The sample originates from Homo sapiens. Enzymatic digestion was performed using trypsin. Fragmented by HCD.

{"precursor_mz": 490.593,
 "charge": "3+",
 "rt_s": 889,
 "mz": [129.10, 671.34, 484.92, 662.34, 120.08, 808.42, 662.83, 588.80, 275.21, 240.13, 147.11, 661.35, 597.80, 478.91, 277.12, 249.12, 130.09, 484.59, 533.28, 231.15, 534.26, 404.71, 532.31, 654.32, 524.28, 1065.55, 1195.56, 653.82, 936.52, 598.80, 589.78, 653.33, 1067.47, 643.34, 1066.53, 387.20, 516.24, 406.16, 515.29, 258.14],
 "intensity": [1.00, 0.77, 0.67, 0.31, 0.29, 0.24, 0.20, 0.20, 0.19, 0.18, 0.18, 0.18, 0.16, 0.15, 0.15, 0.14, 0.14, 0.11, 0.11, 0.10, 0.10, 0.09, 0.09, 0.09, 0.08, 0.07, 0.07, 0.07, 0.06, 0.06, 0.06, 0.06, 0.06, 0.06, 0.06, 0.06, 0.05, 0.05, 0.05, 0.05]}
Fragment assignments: y1-H2O = 129.10, y10²⁺ = 671.34, precursor-NH3³⁺ = 484.92, imm(F) = 120.08, y6 = 808.42, y10-NH3²⁺ = 662.83, y9-H2O²⁺ = 588.80, y2 = 275.21, y1 = 147.11, y5 = 661.35, y9²⁺ = 597.80, internal FE = 277.12, internal FE-CO = 249.12, y1-NH3 = 130.09, precursor-H2O³⁺ = 484.59, y8²⁺ = 533.28, b4 = 534.26, y6²⁺ = 404.71, y4 = 532.31, b10-NH3²⁺ M+1 = 654.32, y8-H2O²⁺ = 524.28, y8 = 1065.55, b9 = 1195.56, b10-NH3²⁺ = 653.82, y7 = 936.52, b10-H2O²⁺ = 653.33, y5-H2O = 643.34, b3-H2O = 387.20, internal FEE = 406.16, y4-NH3 = 515.29, y4-NH3²⁺ = 258.14
Match: KFEEKFEQEKK
Confidence in the match: 0.99
Also possible: none
Modifications: none
Backbone bonds with an ion: 9 of 10
Protein's organism: Homo sapiens